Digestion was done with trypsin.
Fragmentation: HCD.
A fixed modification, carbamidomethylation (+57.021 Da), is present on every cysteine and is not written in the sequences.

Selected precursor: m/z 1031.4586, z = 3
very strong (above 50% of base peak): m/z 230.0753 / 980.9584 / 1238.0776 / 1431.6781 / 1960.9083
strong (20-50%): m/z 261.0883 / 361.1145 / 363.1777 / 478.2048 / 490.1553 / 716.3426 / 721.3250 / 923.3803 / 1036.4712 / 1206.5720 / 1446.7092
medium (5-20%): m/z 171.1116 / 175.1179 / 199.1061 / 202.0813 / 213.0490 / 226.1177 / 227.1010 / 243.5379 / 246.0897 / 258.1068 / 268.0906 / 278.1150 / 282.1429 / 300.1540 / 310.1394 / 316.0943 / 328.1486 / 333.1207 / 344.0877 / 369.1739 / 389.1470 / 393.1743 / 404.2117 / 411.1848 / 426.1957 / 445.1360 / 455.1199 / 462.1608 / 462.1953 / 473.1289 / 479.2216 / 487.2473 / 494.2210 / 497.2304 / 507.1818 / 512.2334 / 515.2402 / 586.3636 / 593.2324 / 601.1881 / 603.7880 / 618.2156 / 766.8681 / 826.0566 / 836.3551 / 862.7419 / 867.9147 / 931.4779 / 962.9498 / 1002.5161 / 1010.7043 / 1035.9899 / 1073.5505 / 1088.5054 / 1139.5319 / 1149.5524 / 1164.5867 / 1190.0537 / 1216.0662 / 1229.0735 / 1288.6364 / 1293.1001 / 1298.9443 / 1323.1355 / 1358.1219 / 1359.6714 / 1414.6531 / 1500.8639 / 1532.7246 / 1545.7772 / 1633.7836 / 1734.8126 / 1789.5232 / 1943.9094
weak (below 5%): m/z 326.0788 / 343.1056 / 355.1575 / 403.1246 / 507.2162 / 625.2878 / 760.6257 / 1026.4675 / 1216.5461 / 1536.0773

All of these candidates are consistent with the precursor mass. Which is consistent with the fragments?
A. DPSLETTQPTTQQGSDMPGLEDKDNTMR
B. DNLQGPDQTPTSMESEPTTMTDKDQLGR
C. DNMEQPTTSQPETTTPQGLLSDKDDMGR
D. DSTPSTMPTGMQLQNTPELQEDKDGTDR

Candidate C. b and y ions matched in the spectrum: 2 for A, 4 for B, 27 for C and 1 for D.

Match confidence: 99%
Annotation:
y1	175.1179
y3	363.1777
y4	478.2048
y5	593.2324
y6	721.3250
y7	836.3551
y8	923.3803
y8^2	462.1953
y9	1036.4712
y10	1149.5524
y11	1206.5720
y11^2	603.7880
y13	1431.6781
y13^2	716.3426
y14	1532.7246
y14^2	766.8681
y15	1633.7836
y16	1734.8126
y16^2	867.9147
y18	1960.9083
y18^2	980.9584
y20^2	1088.5054
y23^2	1238.0776
b2	230.0753
b3	361.1145
b4	490.1553
b5	618.2156
y13-NH3	1414.6531
y18-NH3	1943.9094
y19-H2O^2	1035.9899
y23-H2O^2	1229.0735
y24-H2O^2	1293.1001
y25-NH3^2	1358.1219
b2-NH3	213.0490
b3-H2O	343.1056
b3-NH3	344.0877
b4-NH3	473.1289
b5-NH3	601.1881
a2	202.0813
a3	333.1207
a4	462.1608
int GL	171.1116
int PT	199.1061
int QP	226.1177
int PE	227.1010
int NM	246.0897
int EQ	258.1068
int ME	261.0883
int PTT-H2O	282.1429
int PTT	300.1540
int PET-H2O	310.1394
int PET	328.1486
int EQP	355.1575
int MEQ	389.1470
int PTTSQ	515.2402